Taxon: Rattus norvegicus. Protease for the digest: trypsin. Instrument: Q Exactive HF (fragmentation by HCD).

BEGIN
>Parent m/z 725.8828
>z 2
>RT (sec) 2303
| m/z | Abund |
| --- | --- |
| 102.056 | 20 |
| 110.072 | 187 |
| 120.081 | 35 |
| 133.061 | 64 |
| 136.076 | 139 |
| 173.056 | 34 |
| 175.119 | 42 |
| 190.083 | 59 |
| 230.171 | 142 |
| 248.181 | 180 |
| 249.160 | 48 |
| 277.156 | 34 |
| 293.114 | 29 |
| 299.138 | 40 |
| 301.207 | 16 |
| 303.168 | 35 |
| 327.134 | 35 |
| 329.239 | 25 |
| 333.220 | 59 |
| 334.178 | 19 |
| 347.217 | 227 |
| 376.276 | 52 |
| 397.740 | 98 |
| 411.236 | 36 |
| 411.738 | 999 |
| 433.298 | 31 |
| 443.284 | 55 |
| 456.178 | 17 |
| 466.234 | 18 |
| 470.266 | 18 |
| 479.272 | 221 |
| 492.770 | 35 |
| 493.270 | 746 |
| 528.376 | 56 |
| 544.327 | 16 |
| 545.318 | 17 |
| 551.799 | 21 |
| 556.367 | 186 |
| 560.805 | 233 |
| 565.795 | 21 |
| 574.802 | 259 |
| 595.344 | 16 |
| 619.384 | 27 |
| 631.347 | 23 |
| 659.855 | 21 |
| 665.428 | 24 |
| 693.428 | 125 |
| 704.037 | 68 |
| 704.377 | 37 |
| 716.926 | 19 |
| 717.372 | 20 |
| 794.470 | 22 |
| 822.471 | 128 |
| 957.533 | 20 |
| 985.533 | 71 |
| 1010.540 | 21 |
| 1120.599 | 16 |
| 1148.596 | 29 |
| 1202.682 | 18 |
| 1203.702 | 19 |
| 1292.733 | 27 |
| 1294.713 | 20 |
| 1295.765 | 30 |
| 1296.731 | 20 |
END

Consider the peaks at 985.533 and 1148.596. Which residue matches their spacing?
Gap of 163.063 observed, consistent with residue mass 163.063 for tyrosine (Y).

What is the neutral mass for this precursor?
1449.751 Da, which is the difference m/z − 1.00728 multiplied by 2.

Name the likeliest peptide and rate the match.
[+229.1629]-VNIHEYYLGN
Chance of being right: 99%

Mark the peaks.
102.056 immonium E; 110.072 immonium H; 133.061 y1; 136.076 immonium Y; 173.056 y2-NH3; 190.083 y2; 230.171 whole tag; 249.160 int(YL-CO); 277.156 int(YL); 293.114 int(EY); 299.138 int(YY-CO); 303.168 y3; 327.134 int(YY); 329.239 b1; 334.178 int(YLG); 411.738 b5^2; 443.284 b2; 456.178 int(EYY); 466.234 y4; 493.270 b6^2; 528.376 a3; 556.367 b3; 565.795 b7-H2O^2; 574.802 b7^2; 631.347 b8^2; 659.855 b9^2; 665.428 a4; 693.428 b4; 717.372 parent-NH3^2; 794.470 a5; 822.471 b5; 957.533 a6; 985.533 b6; 1120.599 a7; 1148.596 b7

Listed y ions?
y1, y2, y3 and y4.